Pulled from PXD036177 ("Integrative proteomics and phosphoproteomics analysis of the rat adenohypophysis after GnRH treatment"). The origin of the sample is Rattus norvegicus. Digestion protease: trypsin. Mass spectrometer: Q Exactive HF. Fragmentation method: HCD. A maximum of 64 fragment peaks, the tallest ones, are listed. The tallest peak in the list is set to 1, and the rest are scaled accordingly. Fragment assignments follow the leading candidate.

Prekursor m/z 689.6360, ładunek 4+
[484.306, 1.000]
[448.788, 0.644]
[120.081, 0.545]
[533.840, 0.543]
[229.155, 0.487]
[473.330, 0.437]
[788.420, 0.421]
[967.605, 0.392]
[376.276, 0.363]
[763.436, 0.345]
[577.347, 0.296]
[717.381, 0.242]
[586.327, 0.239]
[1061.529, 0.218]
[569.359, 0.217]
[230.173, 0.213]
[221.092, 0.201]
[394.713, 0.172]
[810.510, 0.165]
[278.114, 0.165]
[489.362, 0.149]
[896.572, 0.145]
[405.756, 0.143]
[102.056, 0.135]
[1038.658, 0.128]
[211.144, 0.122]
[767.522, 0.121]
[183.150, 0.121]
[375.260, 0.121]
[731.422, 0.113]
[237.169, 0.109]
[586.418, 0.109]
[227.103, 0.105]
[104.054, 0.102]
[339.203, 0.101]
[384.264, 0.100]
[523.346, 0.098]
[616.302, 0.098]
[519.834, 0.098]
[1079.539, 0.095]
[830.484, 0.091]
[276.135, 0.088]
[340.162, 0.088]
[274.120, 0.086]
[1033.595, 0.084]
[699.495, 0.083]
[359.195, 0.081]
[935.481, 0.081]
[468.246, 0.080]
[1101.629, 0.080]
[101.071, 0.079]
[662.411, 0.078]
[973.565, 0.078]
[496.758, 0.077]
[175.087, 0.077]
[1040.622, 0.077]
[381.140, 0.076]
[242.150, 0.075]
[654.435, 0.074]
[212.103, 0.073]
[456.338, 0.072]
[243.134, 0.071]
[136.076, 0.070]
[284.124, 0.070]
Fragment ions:
m/z 101.07: imm Q
m/z 102.06: imm E
m/z 104.05: imm M
m/z 120.08: imm F
m/z 211.14: y2-H2O+
m/z 229.16: y2+
m/z 242.15: internal-AAV
m/z 276.14: internal-AFG
m/z 284.12: internal-EGP
m/z 340.16: internal-PNQ
m/z 519.83: y7++
m/z 586.42: y3+
m/z 699.50: y4+
m/z 717.38: b5+
m/z 788.42: b6+
m/z 830.48: y13-NH3++
m/z 935.48: b7+
m/z 1038.66: y7+
m/z 1061.53: b9-H2O+
m/z 1079.54: b9+
Best hit: [+229.1629]-DAAVMAFGSILEGPEPNQLK[+229.1629]PL
Probability correct: 90%
Alternative assignments: nothing close
Formula: C119[13C]8H205N27[15N]2O36S
Mass error: +4.2 ppm
Share of listed intensity explained: 29%
Cleavages seen: 8 of 21
From protein: Importin subunit beta-1 (Kpnb1, P52296)
Position in protein: 383-404
Species: Rattus norvegicus